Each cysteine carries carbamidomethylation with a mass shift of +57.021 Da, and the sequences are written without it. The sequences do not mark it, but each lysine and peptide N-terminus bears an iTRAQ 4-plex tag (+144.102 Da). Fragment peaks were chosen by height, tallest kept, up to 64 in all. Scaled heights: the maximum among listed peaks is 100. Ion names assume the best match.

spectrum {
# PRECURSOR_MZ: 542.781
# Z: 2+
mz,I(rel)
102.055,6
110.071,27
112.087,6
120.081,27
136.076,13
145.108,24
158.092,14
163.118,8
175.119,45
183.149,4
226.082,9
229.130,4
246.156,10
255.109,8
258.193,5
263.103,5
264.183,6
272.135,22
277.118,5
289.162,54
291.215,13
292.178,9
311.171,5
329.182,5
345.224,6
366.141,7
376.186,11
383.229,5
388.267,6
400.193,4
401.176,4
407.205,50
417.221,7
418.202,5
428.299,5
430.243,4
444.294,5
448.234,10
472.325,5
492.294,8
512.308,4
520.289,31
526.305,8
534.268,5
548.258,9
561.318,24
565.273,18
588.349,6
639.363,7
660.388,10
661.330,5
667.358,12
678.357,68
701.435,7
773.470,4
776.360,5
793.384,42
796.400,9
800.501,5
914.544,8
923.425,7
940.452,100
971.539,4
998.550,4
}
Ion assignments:
mz,ion
175.119,y1+ +R
289.162,y2+ +N
418.202,y3+ +E
565.273,y4+ +F
678.357,y5+ +L
793.384,y6+ +D
292.178,b1+ +F
407.205,b2+ +D
520.289,b3+ +L
667.358,b4+ +F
796.400,b5+ +E
158.092,y1-NH3+
272.135,y2-NH3+
400.193,y3-H2O+
401.176,y3-NH3+
661.330,y5-NH3+
776.360,y6-NH3+
264.183,a1+
492.294,a3+
639.363,a4+
534.268,p-NH3++
277.118,FE internal
376.186,DLF internal
102.055,Imm-E
112.087,Imm-R-NH3
120.081,Imm-F
145.108,tag ion
Interpretation: FDLFENR
ID confidence: 0.99
Modifications: only the fixed ones | Chemical formula: C47[13C]3H73N12[15N]O14 | Intensity explained: 57% | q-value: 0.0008 | Protein: Heat shock protein HSP 90-alpha (Hsp90aa1, P07901) | Protein positions: 350-356 | Organism: Mus musculus | Precursor neutral mass: 1083.547 Da

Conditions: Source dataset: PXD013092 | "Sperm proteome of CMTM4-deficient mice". Species sampled: Mus musculus. Sample conditions: material: sperm; itraq mix: Cmtm4 knockout and wild type. Enzyme: trypsin. What were the spectra measured on? Q Exactive.